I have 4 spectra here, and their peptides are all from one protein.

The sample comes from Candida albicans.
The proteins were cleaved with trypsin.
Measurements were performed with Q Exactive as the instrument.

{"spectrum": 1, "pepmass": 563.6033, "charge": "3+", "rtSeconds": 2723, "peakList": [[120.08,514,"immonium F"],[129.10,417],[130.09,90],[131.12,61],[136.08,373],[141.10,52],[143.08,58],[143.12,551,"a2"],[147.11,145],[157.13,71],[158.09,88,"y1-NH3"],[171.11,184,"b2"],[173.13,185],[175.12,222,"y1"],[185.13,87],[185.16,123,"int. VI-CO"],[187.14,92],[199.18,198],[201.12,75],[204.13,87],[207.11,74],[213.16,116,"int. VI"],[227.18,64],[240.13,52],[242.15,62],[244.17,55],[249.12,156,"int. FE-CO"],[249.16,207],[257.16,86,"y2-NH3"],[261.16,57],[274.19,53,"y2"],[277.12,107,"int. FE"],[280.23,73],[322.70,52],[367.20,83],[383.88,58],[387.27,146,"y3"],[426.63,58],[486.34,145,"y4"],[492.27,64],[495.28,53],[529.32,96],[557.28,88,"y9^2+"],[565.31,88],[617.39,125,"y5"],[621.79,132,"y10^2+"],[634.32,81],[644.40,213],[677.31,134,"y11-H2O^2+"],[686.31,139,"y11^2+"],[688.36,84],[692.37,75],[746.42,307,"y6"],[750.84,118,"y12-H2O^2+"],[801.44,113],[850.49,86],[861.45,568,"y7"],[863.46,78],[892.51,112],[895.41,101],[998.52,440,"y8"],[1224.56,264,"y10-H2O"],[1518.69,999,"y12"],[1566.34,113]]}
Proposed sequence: AVFEEDHDEMVIVR
Match probability: 99%
Alternatives: none found

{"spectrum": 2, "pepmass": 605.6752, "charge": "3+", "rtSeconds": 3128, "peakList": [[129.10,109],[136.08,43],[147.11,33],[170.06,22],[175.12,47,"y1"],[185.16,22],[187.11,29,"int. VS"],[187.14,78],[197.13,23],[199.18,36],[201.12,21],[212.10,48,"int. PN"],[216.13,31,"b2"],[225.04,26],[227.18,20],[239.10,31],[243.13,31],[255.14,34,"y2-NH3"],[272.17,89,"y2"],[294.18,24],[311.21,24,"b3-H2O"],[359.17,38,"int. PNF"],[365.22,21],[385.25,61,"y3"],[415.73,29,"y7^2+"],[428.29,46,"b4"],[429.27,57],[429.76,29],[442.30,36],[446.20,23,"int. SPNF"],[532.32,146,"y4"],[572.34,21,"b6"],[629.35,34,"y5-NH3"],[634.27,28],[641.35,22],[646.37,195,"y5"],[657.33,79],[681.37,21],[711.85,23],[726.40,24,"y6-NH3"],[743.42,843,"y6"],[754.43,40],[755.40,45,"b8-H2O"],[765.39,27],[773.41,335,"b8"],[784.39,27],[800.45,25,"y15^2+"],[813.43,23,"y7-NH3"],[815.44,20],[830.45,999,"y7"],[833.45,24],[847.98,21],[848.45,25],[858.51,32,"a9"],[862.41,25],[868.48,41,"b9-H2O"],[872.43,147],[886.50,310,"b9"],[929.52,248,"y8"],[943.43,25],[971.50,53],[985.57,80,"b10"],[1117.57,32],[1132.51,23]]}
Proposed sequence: SKLVGSSNLVSPNFLPR
Match probability: 99%
Alternatives: none found

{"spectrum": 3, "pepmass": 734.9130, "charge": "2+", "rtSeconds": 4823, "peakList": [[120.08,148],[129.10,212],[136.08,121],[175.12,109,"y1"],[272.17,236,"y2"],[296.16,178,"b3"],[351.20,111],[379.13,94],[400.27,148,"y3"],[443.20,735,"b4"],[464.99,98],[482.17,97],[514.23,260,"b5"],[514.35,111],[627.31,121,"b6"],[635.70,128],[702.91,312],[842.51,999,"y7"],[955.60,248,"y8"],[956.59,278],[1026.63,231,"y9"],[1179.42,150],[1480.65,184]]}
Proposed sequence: [Gln->pyro-Glu]-QIAM[Oxidation]ALSEILKPR
Match probability: 99%
Alternatives: none found

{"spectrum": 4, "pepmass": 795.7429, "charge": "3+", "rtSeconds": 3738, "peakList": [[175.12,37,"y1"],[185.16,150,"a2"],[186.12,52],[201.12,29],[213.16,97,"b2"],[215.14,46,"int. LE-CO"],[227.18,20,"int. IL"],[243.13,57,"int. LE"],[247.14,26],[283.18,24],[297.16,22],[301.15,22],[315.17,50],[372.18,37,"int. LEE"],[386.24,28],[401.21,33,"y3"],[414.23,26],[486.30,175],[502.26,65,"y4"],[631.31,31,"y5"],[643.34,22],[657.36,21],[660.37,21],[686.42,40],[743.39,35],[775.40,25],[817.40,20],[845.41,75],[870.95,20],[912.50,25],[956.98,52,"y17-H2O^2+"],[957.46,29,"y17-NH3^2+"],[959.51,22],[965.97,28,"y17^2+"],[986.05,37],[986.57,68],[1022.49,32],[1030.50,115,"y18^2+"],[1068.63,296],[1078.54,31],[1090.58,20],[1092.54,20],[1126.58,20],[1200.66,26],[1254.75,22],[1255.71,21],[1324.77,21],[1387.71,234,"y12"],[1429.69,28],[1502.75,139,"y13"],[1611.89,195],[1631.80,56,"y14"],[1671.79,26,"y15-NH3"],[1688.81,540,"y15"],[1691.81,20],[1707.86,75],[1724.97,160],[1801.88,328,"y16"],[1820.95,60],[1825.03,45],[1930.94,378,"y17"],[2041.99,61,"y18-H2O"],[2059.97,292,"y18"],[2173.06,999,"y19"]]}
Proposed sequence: VILEELGEDTSREGLLETPER
Match probability: 99%
Alternatives: none found

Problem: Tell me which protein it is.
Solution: GTP cyclohydrolase 1 (CAALFM_C504720CA, A0A1D8PP19).

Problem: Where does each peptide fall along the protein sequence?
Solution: SKLVGSSNLVSPNFLPR (33-49), VILEELGEDTSREGLLETPER (106-126), AVFEEDHDEMVIVR (149-162), QIAMALSEILKPR (217-229).

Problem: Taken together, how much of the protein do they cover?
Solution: 65 of 272 residues (24%).